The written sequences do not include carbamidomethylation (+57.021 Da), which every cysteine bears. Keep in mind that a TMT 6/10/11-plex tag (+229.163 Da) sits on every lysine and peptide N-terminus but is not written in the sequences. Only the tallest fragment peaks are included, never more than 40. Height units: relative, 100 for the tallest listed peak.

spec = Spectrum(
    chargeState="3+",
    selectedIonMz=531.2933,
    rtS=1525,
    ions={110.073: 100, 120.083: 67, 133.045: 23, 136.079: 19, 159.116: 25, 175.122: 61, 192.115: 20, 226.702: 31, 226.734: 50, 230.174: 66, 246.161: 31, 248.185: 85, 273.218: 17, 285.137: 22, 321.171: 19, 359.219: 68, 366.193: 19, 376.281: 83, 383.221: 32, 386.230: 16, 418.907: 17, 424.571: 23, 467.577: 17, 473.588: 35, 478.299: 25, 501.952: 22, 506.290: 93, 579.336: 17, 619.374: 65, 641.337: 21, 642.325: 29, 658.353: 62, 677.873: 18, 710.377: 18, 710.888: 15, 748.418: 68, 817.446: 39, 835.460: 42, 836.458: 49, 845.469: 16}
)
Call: EFLESVQFHAR
Posterior probability: 99%
Modifications: only the fixed ones | Chemical formula: C70[13C]4H111N18[15N]O20 | Theoretical neutral mass: 1590.8357 Da | Error: +14.0 ppm | Share of listed intensity explained: 58% | Bond coverage: 9 of 10 | Precursor neutral mass: 1590.858 Da | Order taken from the database: Q7-F8
Fragment matches:
imm. H 110.073
imm. F 120.083
y1 175.122
y3^2+ 192.115
intact tag 230.174
y2 246.161
internal FH 285.137
y5-NH3^2+ 321.171
b1 359.219
y3-NH3 366.193
y3 383.221
a2 478.299
b2 506.290
b3 619.374
y5 658.353
b4 748.418
b5-H2O 817.446
b5 835.460

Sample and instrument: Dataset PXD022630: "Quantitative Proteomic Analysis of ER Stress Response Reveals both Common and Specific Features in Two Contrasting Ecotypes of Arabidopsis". Derived from Arabidopsis thaliana. Conditions of this sample: material: whole seedlings. Digestion: trypsin. Note that the data were acquired on Q Exactive with HCD fragmentation.